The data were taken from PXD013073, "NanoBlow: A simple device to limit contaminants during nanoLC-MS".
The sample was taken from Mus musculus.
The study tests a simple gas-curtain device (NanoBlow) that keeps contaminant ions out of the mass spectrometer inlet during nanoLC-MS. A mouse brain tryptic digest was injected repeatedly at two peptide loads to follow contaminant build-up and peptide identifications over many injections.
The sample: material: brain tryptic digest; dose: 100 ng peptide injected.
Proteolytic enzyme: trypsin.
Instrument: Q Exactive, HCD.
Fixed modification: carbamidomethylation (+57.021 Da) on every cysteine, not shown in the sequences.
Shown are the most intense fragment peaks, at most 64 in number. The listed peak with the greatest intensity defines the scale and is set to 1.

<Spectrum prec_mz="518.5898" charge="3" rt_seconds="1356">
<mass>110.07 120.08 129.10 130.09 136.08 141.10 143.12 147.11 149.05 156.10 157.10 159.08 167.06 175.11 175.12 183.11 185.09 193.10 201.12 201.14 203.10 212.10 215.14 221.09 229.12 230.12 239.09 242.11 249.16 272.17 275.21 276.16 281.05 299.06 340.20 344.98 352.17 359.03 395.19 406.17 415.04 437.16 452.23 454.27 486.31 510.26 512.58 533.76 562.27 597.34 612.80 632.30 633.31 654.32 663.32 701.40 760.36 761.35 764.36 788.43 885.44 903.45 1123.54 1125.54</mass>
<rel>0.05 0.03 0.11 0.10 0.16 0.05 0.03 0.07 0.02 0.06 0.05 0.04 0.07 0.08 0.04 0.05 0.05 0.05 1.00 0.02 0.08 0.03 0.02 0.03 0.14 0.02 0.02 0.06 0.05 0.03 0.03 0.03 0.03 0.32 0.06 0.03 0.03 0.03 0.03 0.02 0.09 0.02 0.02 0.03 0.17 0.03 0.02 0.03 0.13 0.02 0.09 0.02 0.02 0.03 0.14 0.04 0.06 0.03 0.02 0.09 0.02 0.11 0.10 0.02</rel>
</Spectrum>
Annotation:
a2: 201.12
y4: 486.31
Imm-Y: 136.08
y12^2: 663.32
b2: 229.12
y10^2: 562.27
y8: 903.45
y1-H2O: 129.10
y1-NH3: 130.09
y10: 1123.54
y7: 788.43
y11^2: 612.80
internal TT: 203.10
internal TT-CO: 175.11
y1: 147.11
internal PNK: 340.20
internal GY-CO: 193.10
internal TT-H2O: 185.09
y6: 701.40
internal TG: 159.08
y12-H2O^2: 654.32
internal GY: 221.09
internal PN: 212.10
y2: 275.21
y9^2: 533.76
precursor-H2O^3: 512.58
y8^2: 452.23
internal IT: 215.14
y5-NH3: 597.34
y8-H2O: 885.44
Peptide call: DITTGYDSSQPNKK - 99%
Elemental formula: C65H104N18O26 | Calculated mass: 1552.7369 Da | Precursor error: +6.8 ppm | Explained intensity: 67% | Backbone bonds with an ion: 10 of 13 | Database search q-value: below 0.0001 | Protein match: Glucose 1,6-bisphosphate synthase (Pgm2l1, Q8CAA7) | Residues: 529-542 | Neutral mass: 1552.748 Da | Order not shown by the fragments: D1-I2, S9-Q10, P11-N12